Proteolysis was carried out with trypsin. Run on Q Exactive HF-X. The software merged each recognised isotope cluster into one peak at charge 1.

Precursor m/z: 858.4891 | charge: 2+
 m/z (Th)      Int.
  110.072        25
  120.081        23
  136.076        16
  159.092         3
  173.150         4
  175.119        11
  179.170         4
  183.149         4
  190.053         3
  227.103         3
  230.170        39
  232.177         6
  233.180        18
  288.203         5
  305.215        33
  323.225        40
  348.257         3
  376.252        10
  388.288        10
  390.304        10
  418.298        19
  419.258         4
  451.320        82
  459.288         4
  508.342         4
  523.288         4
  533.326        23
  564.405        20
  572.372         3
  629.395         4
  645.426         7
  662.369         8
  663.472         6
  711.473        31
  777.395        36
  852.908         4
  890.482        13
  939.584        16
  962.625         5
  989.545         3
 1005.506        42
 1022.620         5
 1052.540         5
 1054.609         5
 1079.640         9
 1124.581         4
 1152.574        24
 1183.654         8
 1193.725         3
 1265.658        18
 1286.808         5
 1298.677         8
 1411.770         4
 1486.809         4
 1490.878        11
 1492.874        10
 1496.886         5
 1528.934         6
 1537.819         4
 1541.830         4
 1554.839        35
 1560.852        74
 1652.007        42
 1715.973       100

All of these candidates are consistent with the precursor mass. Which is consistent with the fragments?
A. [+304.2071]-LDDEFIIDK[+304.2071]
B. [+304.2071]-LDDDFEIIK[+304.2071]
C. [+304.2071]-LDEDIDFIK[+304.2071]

[+304.2071]-LDEDIDFIK[+304.2071], choice C. b and y ions with a match: 8 for A, 8 for B and 15 for C.

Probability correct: 0.99
Explained peaks: 1715.97 = parent, 451.32 = y1, 1005.51 = b6, 777.40 = b4, 305.22 = intact tag, 711.47 = y3, 1152.57 = b7, 120.08 = immonium F, 533.33 = b2, 564.41 = y2, 418.30 = b1, 1265.66 = b8, 939.58 = y5, 890.48 = b5, 390.30 = a1, 662.37 = b3, 1183.65 = y7, 1298.68 = y8, 1054.61 = y6, 1124.58 = a7